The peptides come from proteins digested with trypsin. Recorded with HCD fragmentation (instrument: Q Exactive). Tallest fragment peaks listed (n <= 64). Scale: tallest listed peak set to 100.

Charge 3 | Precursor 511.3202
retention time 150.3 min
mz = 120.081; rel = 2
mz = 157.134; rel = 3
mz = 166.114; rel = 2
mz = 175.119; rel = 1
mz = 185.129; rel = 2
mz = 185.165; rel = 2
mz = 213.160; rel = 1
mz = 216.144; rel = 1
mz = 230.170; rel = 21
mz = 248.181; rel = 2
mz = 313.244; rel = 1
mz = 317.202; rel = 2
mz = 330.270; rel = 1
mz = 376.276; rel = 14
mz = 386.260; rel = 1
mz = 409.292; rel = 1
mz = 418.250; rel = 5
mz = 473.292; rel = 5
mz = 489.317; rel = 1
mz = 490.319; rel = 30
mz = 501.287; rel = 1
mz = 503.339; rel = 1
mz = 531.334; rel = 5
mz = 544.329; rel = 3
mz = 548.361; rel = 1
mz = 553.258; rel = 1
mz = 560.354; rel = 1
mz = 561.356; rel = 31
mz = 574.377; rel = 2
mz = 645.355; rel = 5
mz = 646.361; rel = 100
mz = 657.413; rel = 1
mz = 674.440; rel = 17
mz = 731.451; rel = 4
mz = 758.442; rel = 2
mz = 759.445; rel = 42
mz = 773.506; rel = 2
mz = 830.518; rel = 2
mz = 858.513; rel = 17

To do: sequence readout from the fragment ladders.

Precursor m/z 511.3202, charge 3+, neutral mass 1530.939 Da.

Start at 19.018 (water plus a proton) and follow the y series from the C-terminus:
y1 376.276: +357.258 = K(+229.16)
y2 490.319: +114.043 = N
y3 561.356: +71.037 = A
y4 674.440: +113.084 = L/I
y5 773.506: +99.066 = V
What is left from the last y ion to MH+: 758.44 = a stretch that the mass alone does not identify

Beginning at a proton (1.007), read the b ions from the N-terminus:
b1 317.202: +316.195 = S with the terminal +229.16
b2 418.250: +101.048 = T
b3 531.334: +113.084 = L/I
b4 646.361: +115.027 = D
b5 759.445: +113.084 = L/I
b6 858.513: +99.068 = V

Match: [TMT6plex]-STLDIVLANK[TMT6plex], calculated mass 1530.939 Da. The ladders do not distinguish L from I.

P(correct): 99%
What each peak is: internal LA-CO = 157.134, internal LA = 185.129, internal IV-CO = 185.165, internal IV = 213.160, tag ion = 230.170, b1+ = 317.202, y1+ = 376.276, b2+ = 418.250, y2-NH3+ = 473.292, y2+ = 490.319, a3+ = 503.339, b3+ = 531.334, y3-NH3+ = 544.329, y3+ = 561.356, b4+ = 646.361, y4-NH3+ = 657.413, y4+ = 674.440, a5+ = 731.451, b5+ = 759.445, y5+ = 773.506, a6+ = 830.518, b6+ = 858.513